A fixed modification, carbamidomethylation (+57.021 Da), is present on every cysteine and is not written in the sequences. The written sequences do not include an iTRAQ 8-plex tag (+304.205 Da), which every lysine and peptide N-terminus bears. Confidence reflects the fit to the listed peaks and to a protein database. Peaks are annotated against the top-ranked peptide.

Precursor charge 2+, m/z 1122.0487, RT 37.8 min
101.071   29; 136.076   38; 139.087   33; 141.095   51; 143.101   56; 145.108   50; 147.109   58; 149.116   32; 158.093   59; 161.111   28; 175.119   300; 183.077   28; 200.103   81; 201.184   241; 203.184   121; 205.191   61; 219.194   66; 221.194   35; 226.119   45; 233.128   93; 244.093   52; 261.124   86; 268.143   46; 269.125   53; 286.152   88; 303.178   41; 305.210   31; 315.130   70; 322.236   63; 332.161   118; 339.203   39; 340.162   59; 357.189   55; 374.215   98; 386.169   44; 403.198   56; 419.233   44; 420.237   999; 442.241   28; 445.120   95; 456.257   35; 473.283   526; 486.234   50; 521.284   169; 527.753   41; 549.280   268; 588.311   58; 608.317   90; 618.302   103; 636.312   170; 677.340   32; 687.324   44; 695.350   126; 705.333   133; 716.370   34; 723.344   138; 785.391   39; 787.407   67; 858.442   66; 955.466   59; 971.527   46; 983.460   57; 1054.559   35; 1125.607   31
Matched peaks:
  101.071 immonium Q
  136.076 immonium Y
  158.093 y1-NH3
  175.119 y1
  200.103 AQ internal
  233.128 PY-CO internal
  244.093 QD internal
  261.124 PY internal
  286.152 y2-NH3
  303.178 y2
  305.210 intact tag
  315.130 AQD internal
  332.161 PYA internal
  357.189 y3-NH3
  374.215 y3
  386.169 AAQD internal
  403.198 PYAA internal
  420.237 b1
  456.257 y4-NH3
  473.283 y4
  521.284 a2
  549.280 b2
  588.311 y5
  608.317 a3
  618.302 b3-H2O
  636.312 b3
  695.350 a4
  705.333 b4-H2O
  716.370 y6
  723.344 b4
  787.407 y7
  858.442 y8
  955.466 a6
  971.527 y9
  983.460 b6
  1054.559 y10-CH4SO
  1125.607 y11-CH4SO
Possible identities:
- DESSPYAAM(ox)LAAQDVAQR | 0.99
Modifications: oxidation on M9
Monoisotopic mass: 2242.0843 Da
Protein: Small ribosomal subunit protein uS11 (Rps14, P13471)
Order not fixed by the main ion series: P5-Y6, A7-M9

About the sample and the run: Sample species: Rattus rattus. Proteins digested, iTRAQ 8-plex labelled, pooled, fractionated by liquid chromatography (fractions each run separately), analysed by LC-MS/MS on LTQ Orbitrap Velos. Sample details: material: INS-1E insulinoma cells; strain: INS-1E. Digested with trypsin. Mass spectrometer: LTQ Orbitrap Velos. Fragmentation method: HCD.